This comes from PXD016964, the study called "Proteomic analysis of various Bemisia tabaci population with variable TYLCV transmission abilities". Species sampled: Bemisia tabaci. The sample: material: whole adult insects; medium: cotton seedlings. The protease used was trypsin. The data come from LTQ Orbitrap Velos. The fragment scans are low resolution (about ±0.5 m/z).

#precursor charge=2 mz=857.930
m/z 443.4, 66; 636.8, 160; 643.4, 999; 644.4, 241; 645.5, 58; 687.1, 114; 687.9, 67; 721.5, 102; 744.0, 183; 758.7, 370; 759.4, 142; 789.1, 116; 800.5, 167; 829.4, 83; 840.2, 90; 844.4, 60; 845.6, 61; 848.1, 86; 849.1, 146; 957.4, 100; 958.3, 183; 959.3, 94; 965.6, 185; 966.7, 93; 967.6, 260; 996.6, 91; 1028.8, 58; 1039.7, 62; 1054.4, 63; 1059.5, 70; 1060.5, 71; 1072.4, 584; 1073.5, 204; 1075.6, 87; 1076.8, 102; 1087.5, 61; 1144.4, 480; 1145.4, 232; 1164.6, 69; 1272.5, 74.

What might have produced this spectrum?
1. DILTKGEEADPEEIR (near certain)

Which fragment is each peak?
643.4 y5
1072.4 b10
1144.4 y10
644.4 y5 13C
1145.4 y10 13C
1073.5 b10 13C
958.3 y8
744.0 y13++
800.5 y14++
636.8 y11++
849.1 p-H2O++
687.1 y12++
957.4 b9
959.3 y8 13C
829.4 y7
1272.5 y11
1054.4 b10-H2O
1087.5 y9

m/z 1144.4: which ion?
It is y10 at m/z 1144.4: the last 10 residues (GEEADPEEIR), charge 1+.